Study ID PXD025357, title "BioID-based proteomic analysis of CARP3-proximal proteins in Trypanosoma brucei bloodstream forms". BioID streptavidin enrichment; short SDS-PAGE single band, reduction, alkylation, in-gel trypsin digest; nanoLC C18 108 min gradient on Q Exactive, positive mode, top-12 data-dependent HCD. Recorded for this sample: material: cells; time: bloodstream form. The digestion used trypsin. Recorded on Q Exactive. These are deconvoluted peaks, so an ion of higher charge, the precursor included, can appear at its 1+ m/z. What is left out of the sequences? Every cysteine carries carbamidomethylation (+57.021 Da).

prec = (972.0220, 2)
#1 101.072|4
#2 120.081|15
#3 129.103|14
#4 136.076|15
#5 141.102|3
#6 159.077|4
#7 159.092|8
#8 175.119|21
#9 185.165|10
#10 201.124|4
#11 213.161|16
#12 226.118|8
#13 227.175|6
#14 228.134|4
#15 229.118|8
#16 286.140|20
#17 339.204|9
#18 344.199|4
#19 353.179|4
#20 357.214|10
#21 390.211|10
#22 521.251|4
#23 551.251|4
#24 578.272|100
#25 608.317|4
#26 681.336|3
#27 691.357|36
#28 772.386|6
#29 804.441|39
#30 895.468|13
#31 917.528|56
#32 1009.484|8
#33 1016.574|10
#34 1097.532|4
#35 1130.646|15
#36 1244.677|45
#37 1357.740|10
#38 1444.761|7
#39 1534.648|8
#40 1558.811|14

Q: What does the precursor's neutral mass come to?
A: 1942.029 Da [(m/z − 1.00728) × 2].

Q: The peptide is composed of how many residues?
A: A total of 18 residues.

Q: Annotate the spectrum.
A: {"175.119": "y1 +R", "390.211": "y3 +TN", "521.251": "y4 +M", "578.272": "y5 +G", "691.357": "y6 +I", "804.441": "y7 +L", "917.528": "y8 +L", "1130.646": "y10 +NV", "1244.677": "y11 +N", "229.118": "b2 +ID", "286.140": "b3 +G", "1009.484": "b10-NH3", "201.124": "a2", "185.165": "internal VL-CO", "213.161": "internal VL", "227.175": "internal LL", "228.134": "internal LN"}

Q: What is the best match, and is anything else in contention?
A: IDGVNSLNNVLLIGMTNR
Confidence in the match: very strong

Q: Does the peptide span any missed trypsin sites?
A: None present.